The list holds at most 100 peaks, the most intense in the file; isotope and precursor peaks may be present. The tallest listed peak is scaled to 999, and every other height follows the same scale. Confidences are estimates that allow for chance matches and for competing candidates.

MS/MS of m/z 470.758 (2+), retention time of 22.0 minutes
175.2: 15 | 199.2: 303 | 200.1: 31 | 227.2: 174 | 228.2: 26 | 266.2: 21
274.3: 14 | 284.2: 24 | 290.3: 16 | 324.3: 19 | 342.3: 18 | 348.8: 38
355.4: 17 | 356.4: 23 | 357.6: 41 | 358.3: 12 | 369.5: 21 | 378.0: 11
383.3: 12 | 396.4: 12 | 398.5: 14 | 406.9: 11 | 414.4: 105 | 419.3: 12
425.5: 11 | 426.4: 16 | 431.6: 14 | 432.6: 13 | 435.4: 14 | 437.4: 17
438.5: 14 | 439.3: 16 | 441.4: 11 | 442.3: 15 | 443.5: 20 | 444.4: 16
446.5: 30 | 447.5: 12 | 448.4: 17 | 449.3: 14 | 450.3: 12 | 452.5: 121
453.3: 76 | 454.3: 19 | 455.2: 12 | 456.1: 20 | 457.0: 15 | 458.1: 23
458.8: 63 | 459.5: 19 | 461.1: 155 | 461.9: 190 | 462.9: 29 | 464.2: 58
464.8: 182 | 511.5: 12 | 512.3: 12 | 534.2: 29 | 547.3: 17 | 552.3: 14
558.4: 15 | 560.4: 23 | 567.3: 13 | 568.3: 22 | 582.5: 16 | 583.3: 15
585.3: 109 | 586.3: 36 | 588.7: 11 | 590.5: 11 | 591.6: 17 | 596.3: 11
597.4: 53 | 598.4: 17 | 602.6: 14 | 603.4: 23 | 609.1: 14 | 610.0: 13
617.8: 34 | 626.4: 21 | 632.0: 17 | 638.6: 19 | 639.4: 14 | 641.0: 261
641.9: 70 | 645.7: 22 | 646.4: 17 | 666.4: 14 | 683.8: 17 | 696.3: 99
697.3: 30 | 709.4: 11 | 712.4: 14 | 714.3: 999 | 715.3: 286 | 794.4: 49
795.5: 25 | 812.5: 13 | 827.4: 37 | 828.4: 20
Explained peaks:
- y2 +HK, 284.2
- y5 +DSV, 585.3
- y6 +E, 714.3
- y6++, 357.6
- y7 +I, 827.4
- y7++, 414.4
- b2 +LI, 227.2
- b3 +E, 356.4
- b7, 794.4
- y2-H2O, 266.2
- y5-NH3, 568.3
- y6-H2O, 696.3
- a2, 199.2
- p-H2O++, 461.9
- y5 13C, 586.3
- y6 13C, 715.3
- b7 13C, 795.5
- y7 13C, 828.4
Match: LIEDSVHK
Reliability: almost certain, 98%
Also possible: -
Modifications: none
Chemical formula: C41H69N11O14
Monoisotopic mass: 939.5025 Da
Backbone bonds with an ion: 5 of 7
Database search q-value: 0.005
Observed mass: 939.501 Da

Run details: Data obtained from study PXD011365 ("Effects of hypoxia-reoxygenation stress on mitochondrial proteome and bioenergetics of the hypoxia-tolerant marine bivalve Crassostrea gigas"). Sample species: Magallana gigas. Sample conditions: material: gill mitochondria; extract: phosphoprotein-enriched mitochondrial proteins. Cleavage enzyme: trypsin. The method of fragmentation was CID. Fragment masses are of low resolution, good to about 0.5 m/z.